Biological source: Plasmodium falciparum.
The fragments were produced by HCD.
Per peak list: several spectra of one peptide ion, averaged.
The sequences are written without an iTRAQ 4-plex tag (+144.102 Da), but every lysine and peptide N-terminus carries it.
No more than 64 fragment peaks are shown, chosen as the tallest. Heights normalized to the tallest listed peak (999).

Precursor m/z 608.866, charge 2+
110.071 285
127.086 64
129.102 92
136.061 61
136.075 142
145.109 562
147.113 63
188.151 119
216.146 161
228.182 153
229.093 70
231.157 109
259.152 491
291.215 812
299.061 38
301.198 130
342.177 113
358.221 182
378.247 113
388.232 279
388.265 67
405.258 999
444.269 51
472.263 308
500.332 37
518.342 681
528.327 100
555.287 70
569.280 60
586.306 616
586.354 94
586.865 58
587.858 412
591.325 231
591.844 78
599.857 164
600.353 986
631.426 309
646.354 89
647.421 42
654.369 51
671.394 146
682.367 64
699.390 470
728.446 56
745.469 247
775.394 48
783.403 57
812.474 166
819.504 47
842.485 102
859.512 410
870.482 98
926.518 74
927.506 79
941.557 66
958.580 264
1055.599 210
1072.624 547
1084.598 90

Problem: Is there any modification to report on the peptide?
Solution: No modification to report.

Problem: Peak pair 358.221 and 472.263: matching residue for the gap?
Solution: The difference is 114.042, which corresponds to asparagine (N), residue mass 114.043.

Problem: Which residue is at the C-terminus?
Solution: Lysine [K].

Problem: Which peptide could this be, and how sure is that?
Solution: NVNNLINK
Confidence: 0.99
Next best: none close

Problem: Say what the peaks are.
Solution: 405.258 -> y2, 600.353 -> precursor-NH3++, 291.215 -> y1, 518.342 -> y3, 586.306 -> b4, 145.109 -> cleaved tag, 259.152 -> b1, 699.390 -> b5, 859.512 -> y6, 631.426 -> y4, 472.263 -> b3, 388.232 -> y2-NH3, 958.580 -> y7, 745.469 -> y5, 358.221 -> b2, 812.474 -> b6, 599.857 -> precursor-H2O++, 671.394 -> a5, 342.177 -> NNL internal, 231.157 -> a1, 842.485 -> y6-NH3, 927.506 -> b7 M+1, 926.518 -> b7, 229.093 -> NN internal, 941.557 -> y7-NH3, 682.367 -> b5-NH3, 569.280 -> b4-NH3, 728.446 -> y5-NH3, 444.269 -> a3, 500.332 -> y3-H2O

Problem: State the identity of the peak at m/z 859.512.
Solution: The peak at m/z 859.512 is assigned to y6, which represents the last 6 residues (NNLINK), charge 1+.

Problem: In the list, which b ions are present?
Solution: b1, b2, b3, b4, b5, b6 and b7.

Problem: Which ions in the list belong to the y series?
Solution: y1, y2, y3, y4, y5, y6 and y7.